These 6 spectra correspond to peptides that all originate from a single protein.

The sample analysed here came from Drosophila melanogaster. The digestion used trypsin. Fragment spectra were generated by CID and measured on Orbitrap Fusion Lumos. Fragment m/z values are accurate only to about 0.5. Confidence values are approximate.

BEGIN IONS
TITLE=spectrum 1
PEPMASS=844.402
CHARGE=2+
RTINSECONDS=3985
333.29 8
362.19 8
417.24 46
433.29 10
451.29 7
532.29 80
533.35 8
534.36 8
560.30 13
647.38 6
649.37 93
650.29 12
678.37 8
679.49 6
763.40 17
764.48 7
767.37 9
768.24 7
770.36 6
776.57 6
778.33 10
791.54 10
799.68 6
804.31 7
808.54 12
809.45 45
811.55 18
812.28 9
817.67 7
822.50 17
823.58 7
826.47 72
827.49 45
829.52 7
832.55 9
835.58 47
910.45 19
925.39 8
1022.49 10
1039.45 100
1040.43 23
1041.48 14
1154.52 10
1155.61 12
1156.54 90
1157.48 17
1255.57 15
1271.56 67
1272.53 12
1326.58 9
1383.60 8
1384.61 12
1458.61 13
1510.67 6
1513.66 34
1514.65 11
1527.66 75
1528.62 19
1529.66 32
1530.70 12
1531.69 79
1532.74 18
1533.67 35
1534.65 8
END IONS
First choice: (tmtpro)-GATDNFMDDIER (prob. 99%)
Peak labels: 362.19 b_1; 417.24 y_3; 433.29 b_2; 532.29 y_4; 533.35 y_4 iso1; 534.36 b_3; 647.38 y_5; 649.37 b_4; 650.29 b_4 iso1; 763.40 b_5; 764.48 b_5 iso1; 778.33 y_6; 835.58 prec-H2O²⁺; 910.45 b_6; 925.39 y_7; 1022.49 y_8-NH3; 1039.45 y_8; 1040.43 y_8 iso1; 1154.52 y_9; 1156.54 b_8; 1157.48 b_8 iso1; 1255.57 y_10; 1271.56 b_9; 1272.53 b_9 iso1; 1326.58 y_11; 1384.61 b_10; 1513.66 b_11; 1514.65 b_11 iso1

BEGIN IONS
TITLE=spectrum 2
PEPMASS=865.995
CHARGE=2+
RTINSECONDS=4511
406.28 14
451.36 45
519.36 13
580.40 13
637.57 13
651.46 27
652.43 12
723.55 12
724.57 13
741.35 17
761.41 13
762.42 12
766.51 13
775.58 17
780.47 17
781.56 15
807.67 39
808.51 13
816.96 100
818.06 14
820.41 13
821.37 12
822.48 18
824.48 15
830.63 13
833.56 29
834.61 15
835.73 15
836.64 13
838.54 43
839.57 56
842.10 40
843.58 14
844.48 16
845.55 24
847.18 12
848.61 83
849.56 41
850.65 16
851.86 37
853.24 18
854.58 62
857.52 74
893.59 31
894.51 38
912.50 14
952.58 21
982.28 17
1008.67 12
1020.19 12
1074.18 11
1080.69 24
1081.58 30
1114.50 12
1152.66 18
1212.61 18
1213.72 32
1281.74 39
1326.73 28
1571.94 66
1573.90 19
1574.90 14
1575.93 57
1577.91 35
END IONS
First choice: (tmtpro)-TIGFDIEAEK(tmtpro) (prob. 99%)
Peak labels: 406.28 b_1; 451.36 y_1; 519.36 b_2; 580.40 y_2; 651.46 y_3; 652.43 y_3 iso1; 723.55 b_4; 780.47 y_4; 820.41 b_5-H2O; 838.54 b_5; 893.59 y_5; 1008.67 y_6; 1080.69 b_7; 1212.61 y_8

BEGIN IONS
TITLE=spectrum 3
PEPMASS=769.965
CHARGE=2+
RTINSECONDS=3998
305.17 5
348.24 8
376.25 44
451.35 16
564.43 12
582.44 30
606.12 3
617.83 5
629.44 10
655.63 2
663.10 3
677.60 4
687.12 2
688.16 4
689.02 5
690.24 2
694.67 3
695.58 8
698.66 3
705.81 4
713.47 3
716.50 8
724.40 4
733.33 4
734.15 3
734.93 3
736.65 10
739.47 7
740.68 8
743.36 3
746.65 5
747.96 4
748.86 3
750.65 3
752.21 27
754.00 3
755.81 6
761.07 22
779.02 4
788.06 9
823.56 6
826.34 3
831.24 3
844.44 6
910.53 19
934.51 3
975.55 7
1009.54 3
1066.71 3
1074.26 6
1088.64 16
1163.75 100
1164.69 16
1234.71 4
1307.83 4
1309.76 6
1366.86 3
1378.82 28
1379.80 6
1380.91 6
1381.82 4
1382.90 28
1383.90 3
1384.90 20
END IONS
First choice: (tmtpro)-APGVSQMLK(tmtpro) (prob. 99%)
Peak labels: 348.24 a_1; 376.25 b_1; 451.35 y_1; 564.43 y_2; 582.44 y_8²⁺; 629.44 b_4; 695.58 y_3; 716.50 b_5; 761.07 prec-H2O²⁺; 823.56 y_4; 844.44 b_6; 910.53 y_5; 975.55 b_7; 1009.54 y_6; 1066.71 y_7; 1088.64 b_8; 1163.75 y_8; 1164.69 y_8 iso1

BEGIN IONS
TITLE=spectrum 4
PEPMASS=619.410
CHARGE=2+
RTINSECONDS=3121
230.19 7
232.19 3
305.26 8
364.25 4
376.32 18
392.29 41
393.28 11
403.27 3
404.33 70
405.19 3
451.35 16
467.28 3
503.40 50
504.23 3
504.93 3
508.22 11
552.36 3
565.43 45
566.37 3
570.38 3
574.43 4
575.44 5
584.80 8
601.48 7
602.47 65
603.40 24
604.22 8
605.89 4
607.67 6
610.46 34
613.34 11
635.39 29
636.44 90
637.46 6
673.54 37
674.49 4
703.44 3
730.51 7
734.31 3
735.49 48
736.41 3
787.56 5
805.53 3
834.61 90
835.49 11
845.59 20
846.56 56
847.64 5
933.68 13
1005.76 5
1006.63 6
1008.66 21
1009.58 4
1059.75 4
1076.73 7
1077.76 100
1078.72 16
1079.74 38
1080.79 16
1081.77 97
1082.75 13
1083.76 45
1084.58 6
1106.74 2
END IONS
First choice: (tmtpro)-VVVAGGK(tmtpro) (prob. 99%)
Peak labels: 376.32 a_1; 404.33 b_1; 405.19 b_1 iso1; 451.35 y_1; 503.40 b_2; 504.23 b_2 iso1; 508.22 y_2; 565.43 y_3; 566.37 y_3 iso1; 574.43 a_3; 602.47 b_3; 603.40 b_3 iso1; 610.46 prec-H2O²⁺; 636.44 y_4; 637.46 y_4 iso1; 673.54 b_4; 674.49 b_4 iso1; 730.51 b_5; 735.49 y_5; 736.41 y_5 iso1; 787.56 b_6; 834.61 y_6; 835.49 y_6 iso1

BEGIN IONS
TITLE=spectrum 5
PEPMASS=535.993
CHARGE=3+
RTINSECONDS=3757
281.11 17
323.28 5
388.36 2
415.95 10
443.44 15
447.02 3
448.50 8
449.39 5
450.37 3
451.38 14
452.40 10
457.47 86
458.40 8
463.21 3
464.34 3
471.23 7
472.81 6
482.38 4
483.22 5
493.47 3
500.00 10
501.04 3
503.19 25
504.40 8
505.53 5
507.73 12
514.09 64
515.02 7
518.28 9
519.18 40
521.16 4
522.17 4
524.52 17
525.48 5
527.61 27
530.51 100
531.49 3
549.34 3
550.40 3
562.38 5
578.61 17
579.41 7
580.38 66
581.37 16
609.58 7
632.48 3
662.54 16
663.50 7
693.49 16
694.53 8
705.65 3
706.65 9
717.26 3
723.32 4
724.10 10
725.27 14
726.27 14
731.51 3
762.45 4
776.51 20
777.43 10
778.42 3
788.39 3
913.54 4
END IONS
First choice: (tmtpro)-MIINHIEK(tmtpro) (prob. 98%)
Peak labels: 415.95 y_4²⁺; 451.38 y_1; 457.47 b_5²⁺; 472.81 y_5²⁺; 514.09 b_6²⁺; 549.34 b_2; 562.38 y_2-H2O; 578.61 b_7²⁺; 580.38 y_2; 581.37 y_2 iso1; 662.54 b_3; 663.50 b_3 iso1; 693.49 y_3; 694.53 y_3 iso1; 776.51 b_4; 777.43 b_4 iso1; 913.54 b_5

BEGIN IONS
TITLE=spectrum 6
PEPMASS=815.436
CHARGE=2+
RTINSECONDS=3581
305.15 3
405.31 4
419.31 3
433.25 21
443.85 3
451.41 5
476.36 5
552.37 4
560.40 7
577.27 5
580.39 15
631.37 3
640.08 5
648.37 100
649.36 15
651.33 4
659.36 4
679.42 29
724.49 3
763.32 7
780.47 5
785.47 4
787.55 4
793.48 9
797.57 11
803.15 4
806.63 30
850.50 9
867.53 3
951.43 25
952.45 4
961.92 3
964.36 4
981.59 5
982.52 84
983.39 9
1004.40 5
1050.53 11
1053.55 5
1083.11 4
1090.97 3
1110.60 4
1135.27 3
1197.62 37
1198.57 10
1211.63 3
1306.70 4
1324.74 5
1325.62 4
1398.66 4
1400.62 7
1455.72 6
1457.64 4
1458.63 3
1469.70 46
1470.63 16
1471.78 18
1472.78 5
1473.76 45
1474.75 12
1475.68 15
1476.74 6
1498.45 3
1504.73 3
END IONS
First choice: (tmtpro)-QFVTSDAGTIMR (prob. 99%)
Peak labels: 405.31 a_1; 419.31 y_3; 433.25 b_1; 476.36 y_9²⁺; 552.37 a_2; 577.27 y_5; 580.39 b_2; 631.37 y_6-NH3; 648.37 y_6; 649.36 y_6 iso1; 651.33 a_3; 679.42 b_3; 780.47 b_4; 806.63 prec-H2O²⁺; 850.50 b_5-NH3 or y_8; 867.53 b_5; 951.43 y_9; 952.45 y_9 iso1; 982.52 b_6; 983.39 b_6 iso1; 1050.53 y_10; 1053.55 b_7; 1110.60 b_8; 1197.62 y_11; 1198.57 y_11 iso1; 1211.63 b_9; 1306.70 b_10-H2O; 1324.74 b_10; 1325.62 b_10 iso1; 1455.72 b_11

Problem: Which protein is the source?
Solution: T-complex protein 1 subunit theta (CCT8, Q7K3J0).

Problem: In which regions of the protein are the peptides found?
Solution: APGVSQMLK (8-16), MIINHIEK (55-62), QFVTSDAGTIMR (63-74), VVVAGGK (290-296), GATDNFMDDIER (379-390), TIGFDIEAEK (478-487).

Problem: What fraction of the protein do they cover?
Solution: They cover 11% of the protein, 58 of its 546 residues.